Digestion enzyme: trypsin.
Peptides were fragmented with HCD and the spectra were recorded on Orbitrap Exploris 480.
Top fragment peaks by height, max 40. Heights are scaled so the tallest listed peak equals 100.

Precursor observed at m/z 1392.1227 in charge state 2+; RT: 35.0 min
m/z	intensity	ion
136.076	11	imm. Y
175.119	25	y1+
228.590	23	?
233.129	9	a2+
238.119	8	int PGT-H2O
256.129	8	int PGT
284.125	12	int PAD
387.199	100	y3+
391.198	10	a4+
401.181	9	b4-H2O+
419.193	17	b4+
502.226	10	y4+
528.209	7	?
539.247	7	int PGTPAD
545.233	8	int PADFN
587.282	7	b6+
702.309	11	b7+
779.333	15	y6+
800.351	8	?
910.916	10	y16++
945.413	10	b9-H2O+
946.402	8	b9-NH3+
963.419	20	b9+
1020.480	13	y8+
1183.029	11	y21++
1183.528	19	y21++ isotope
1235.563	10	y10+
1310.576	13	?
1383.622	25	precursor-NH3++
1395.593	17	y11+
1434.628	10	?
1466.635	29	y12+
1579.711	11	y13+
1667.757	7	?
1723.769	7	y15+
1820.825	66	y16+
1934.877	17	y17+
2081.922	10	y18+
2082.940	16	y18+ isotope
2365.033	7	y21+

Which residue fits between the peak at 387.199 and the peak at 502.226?
Delta = 115.027; match: aspartate (D) (residue mass 115.027).

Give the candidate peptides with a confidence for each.
* YPGTPADFNPGSLAC[Carbamidomethyl]SQLQNYDPDR	near certain

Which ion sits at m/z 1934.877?
m/z 1934.877, ion y17+, the last 17 residues (NPGSLACSQLQNYDPDR), charge 1+.

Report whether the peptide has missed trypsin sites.
Missed sites: 0.

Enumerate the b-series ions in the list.
b4, b6, b7 and b9.